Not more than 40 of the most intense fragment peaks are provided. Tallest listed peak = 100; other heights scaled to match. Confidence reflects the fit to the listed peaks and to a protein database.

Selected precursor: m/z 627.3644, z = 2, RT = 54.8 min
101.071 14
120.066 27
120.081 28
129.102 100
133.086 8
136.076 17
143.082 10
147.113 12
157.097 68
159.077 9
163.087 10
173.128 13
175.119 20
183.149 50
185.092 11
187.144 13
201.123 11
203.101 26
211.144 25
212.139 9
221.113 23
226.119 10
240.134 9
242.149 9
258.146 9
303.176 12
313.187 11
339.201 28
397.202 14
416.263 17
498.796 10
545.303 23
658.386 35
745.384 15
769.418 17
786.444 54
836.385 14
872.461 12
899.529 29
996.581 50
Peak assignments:
m/z 129.102: a1
m/z 157.097: b1
m/z 786.444: y6
m/z 996.581: y8
m/z 183.149: internal PL-CO
m/z 658.386: y5
m/z 899.529: y7
m/z 339.201: internal PLQ
m/z 211.144: internal PL
m/z 545.303: y4
m/z 175.119: y1
m/z 416.263: y3
m/z 769.418: y6-NH3
m/z 101.071: Imm-Q
m/z 303.176: y2
m/z 498.796: y8++
m/z 258.146: b2
m/z 240.134: b2-H2O
m/z 242.149: internal LQ
Peptide: (carb)-LTPLQLEIQR, very high
Theoretical neutral mass: 1252.7139 Da
Backbone bonds with an ion: 9 of 9
Taxon: Homo sapiens
Measured neutral mass: 1252.714 Da
Stretches of unproven order: none

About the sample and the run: Origin (species): Homo sapiens. Protein digestion was performed with trypsin. Fragmentation by HCD.